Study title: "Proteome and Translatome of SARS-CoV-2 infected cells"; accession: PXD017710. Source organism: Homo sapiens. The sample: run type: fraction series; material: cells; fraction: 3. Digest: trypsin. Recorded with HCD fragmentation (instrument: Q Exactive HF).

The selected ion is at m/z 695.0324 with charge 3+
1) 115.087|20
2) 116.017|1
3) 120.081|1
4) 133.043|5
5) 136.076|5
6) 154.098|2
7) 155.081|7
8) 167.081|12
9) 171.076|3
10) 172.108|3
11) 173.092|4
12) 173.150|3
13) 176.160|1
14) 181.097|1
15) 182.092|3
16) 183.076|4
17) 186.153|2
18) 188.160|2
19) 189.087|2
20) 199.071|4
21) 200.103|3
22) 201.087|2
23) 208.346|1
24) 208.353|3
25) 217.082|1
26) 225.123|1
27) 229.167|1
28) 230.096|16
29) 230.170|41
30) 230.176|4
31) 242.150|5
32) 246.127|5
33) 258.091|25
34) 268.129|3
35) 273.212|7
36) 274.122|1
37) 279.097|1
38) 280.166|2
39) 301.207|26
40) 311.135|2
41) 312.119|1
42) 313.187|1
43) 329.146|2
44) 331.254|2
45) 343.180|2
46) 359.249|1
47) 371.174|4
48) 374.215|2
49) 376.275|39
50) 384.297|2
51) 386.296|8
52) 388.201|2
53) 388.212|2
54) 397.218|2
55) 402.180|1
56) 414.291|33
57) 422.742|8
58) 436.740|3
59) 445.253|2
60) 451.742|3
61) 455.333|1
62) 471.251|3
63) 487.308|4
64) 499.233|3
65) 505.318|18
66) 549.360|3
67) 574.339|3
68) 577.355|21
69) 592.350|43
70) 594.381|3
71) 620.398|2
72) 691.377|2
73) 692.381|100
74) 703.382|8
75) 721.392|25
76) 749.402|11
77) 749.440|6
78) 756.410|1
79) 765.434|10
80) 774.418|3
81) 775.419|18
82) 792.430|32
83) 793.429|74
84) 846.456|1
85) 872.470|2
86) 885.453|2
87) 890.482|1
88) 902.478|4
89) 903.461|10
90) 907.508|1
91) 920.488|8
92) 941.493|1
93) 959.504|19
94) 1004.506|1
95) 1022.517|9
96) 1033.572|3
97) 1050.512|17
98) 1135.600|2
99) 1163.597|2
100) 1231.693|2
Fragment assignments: [(133.043, "immonium C(cam)"), (136.076, "immonium Y"), (172.108, "QA-28 internal"), (173.092, "AE-28 internal"), (183.076, "AE-18 internal"), (189.087, "DT-28 internal"), (199.071, "DT-18 internal"), (200.103, "QA internal"), (201.087, "AE internal"), (217.082, "DT internal"), (230.096, "PC[Carbamidomethyl]-28 internal"), (230.170, "tag ion"), (242.150, "IQ internal"), (246.127, "C[Carbamidomethyl]I-28 internal"), (258.091, "PC[Carbamidomethyl] internal"), (273.212, "a1"), (274.122, "C[Carbamidomethyl]I internal"), (279.097, "YD internal"), (301.207, "b1"), (311.135, "QAE-18 internal"), (313.187, "IQA internal"), (329.146, "QAE internal"), (359.249, "y1-17"), (371.174, "PC[Carbamidomethyl]I internal"), (376.275, "y1"), (386.296, "a2"), (388.201, "y5-17^2+"), (402.180, "C[Carbamidomethyl]IQ internal"), (414.291, "b2"), (451.742, "y6-18^2+"), (487.308, "y2-18"), (499.233, "PC[Carbamidomethyl]IQ internal"), (505.318, "y2"), (549.360, "a3"), (574.339, "y3-18"), (577.355, "b3"), (592.350, "y3"), (692.381, "b4"), (703.382, "y4-18"), (721.392, "y4"), (765.434, "a5"), (774.418, "y5-18"), (775.419, "b5-18"), (792.430, "y5"), (793.429, "b5"), (872.470, "b6-18"), (890.482, "b6"), (902.478, "y6-18"), (903.461, "y6-17"), (920.488, "y6"), (1022.517, "a7"), (1033.572, "y7"), (1050.512, "b7"), (1135.600, "a8"), (1163.597, "b8")]
ID: [TMT6plex]-AIYDTPC[Carbamidomethyl]IQAESEK[TMT6plex], probability 99%
PTMs: a TMT 6/10/11-plex tag on the N-terminus, carbamidomethylation on C7 and a TMT 6/10/11-plex tag on K14
Precursor mass error: +2.1 ppm
Share of listed intensity explained: 81%
Bond coverage: 13 of 13
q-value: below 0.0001
Protein: 26S proteasome non-ATPase regulatory subunit 12 (PSMD12, O00232)
Location: 249-262
Protein's organism: Homo sapiens
Order taken from the database: none